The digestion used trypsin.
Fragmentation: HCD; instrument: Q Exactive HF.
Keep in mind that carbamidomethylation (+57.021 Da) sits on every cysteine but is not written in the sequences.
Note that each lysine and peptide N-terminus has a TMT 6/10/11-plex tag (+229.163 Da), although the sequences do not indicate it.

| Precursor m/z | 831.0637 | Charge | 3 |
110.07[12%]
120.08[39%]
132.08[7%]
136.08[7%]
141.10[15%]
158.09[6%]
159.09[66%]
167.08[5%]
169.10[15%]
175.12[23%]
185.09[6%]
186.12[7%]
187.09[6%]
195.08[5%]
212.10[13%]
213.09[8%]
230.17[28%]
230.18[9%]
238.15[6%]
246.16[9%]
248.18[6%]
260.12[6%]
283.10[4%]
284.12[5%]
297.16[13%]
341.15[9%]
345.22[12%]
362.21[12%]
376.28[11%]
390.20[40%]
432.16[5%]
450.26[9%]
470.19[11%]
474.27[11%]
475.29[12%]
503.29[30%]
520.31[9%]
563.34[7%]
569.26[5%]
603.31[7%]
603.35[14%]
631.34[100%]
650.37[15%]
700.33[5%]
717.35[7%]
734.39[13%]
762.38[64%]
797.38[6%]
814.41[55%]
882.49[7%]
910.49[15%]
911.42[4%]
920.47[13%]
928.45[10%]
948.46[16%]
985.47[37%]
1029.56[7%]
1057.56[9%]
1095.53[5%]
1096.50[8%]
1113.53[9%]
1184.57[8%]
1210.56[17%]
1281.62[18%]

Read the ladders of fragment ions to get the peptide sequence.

From precursor m/z 831.0637 and charge 3+, the neutral mass comes to 2490.169 Da.

The y-ion series, read from the C-terminus, with a start of 19.018 (water plus a proton):
y1 175.12: +156.10 = R
y2 246.16: +71.04 = A
y3 345.22: +99.06 = V
y4 474.27: +129.05 = E
y5 603.31: +129.04 = E
y6 717.35: +114.04 = N
y7 814.41: +97.06 = P
y8 928.45: +114.04 = N
y9 985.47: +57.02 = G
y10 1113.53: +128.06 = Q
y11 1184.57: +71.04 = A
y12 1281.62: +97.05 = P
Taking the last y ion from MH+ leaves 1209.56 = a stretch that the mass alone does not identify

b series, read from the N-terminus, starting from a proton (1.007):
b1 390.20: +389.19 = C(+57.02) with the terminal +229.16
b2 503.29: +113.09 = L/I
b3 631.34: +128.05 = Q
b4 762.38: +131.04 = M
b5 948.46: +186.08 = W
b6 1095.53: +147.07 = F
b7 1210.56: +115.03 = D

The match is the peptide CIQMWFDPAQGNPNEEVAR. Its calculated mass is 2490.162 Da. Note that the steps do not separate L from I.

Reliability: 99%
What each peak is:
  175.12 y1 +R
  246.16 y2 +A
  345.22 y3 +V
  474.27 y4 +E
  603.31 y5 +E
  717.35 y6 +N
  814.41 y7 +P
  928.45 y8 +N
  985.47 y9 +G
  1113.53 y10 +Q
  1184.57 y11 +A
  1281.62 y12 +P
  390.20 b1 +C
  503.29 b2 +I
  631.34 b3 +Q
  762.38 b4 +M
  948.46 b5 +W
  1095.53 b6 +F
  1210.56 b7 +D
  158.09 y1-NH3
  700.33 y6-NH3
  797.38 y7-NH3
  911.42 y8-NH3
  1096.50 y10-NH3
  362.21 a1
  475.29 a2
  603.35 a3
  734.39 a4
  920.47 a5
  141.10 internal PA-CO
  169.10 internal PA
  185.09 internal DP-CO
  212.10 internal NP
  213.09 internal DP
  284.12 internal DPA
  297.16 internal PAQ
  341.15 internal PNE
  470.19 internal PNEE
  569.26 internal PNEEV
  120.08 imm. F
  159.09 imm. W
  230.17 intact tag